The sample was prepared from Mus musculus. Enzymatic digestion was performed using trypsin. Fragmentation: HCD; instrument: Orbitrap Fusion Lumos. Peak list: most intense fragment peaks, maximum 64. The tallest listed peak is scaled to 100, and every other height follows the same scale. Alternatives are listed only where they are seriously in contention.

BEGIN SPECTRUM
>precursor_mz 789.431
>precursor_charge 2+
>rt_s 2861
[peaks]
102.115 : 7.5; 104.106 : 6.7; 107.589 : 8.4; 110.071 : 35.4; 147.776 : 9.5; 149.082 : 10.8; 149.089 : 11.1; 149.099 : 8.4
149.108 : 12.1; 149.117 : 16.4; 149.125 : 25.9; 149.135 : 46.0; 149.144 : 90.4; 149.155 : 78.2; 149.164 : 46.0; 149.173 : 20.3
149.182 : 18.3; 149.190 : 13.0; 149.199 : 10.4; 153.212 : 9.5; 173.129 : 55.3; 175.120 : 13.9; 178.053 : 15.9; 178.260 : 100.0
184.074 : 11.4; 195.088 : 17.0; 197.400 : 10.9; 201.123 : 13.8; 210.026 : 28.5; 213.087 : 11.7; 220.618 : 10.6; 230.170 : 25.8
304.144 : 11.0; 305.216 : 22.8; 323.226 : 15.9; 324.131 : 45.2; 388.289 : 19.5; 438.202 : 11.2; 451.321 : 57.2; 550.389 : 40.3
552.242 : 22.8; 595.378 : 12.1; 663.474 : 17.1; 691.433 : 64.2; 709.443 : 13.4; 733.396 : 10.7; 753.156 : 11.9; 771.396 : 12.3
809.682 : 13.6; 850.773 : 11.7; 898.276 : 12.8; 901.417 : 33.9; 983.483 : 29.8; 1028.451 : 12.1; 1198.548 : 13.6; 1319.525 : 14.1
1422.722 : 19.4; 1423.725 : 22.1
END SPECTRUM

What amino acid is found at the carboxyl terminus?
That is lysine (K).

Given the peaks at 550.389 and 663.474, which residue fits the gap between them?
A gap of 113.085 fits leucine or isoleucine (L/I), residue mass 113.084.

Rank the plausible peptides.
HGEIDYEAIVK[TMTpro]
Posterior probability: 99%
Next best: none in contention

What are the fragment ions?
110.071 = immonium H, 195.088 = b2, 305.216 = intact tag, 324.131 = b3, 451.321 = y1, 550.389 = y2, 552.242 = b5, 663.474 = y3

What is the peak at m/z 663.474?
m/z 663.474 is identified as y3, representing the last 3 residues (IVK), charge 1+.

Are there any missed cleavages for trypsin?
No missed cleavages.

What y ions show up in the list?
y1, y2 and y3.

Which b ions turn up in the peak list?
b2, b3 and b5.